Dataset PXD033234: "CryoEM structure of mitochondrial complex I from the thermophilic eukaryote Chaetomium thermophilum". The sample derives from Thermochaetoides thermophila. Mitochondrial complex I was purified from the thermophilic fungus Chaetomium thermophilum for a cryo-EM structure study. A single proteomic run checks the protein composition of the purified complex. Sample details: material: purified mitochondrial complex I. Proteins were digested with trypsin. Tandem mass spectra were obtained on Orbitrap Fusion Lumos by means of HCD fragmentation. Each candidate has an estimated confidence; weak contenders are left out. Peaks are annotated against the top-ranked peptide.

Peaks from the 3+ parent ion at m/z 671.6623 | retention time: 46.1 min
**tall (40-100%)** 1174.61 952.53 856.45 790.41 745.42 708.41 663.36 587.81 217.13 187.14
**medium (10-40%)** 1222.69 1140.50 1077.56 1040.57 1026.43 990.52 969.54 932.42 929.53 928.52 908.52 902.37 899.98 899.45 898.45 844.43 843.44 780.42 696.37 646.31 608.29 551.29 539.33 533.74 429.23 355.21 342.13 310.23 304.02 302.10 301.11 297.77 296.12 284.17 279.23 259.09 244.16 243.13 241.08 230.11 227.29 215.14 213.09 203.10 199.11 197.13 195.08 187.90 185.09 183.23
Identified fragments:
b2-NH3: 213.09
b2: 230.11
y2: 284.17
b3-NH3: 342.13
y3: 355.21
y5: 539.33
y7: 856.45
b8: 902.37
y8: 969.54
b10-H2O: 1026.43
y9: 1040.57
b11-NH3: 1140.50
First choice: QTEEIADDAAIWMALAHK
Match confidence: fairly confident
Elemental formula: C88H137N23O29S | Calculated mass: 2011.9673 Da | Error: -1.1 ppm | Intensity explained: 20% | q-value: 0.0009 | Source protein: tRNA-specific adenosine-34 deaminase subunit tad3-like protein (CTHT_0008340, G0S010) | Organism: Chaetomium thermophilum | Observed mass: 2011.965 Da | Residues whose order the peaks leave open: Q1-T2, E3-D8, W12-M13, A14-L15, H17-K18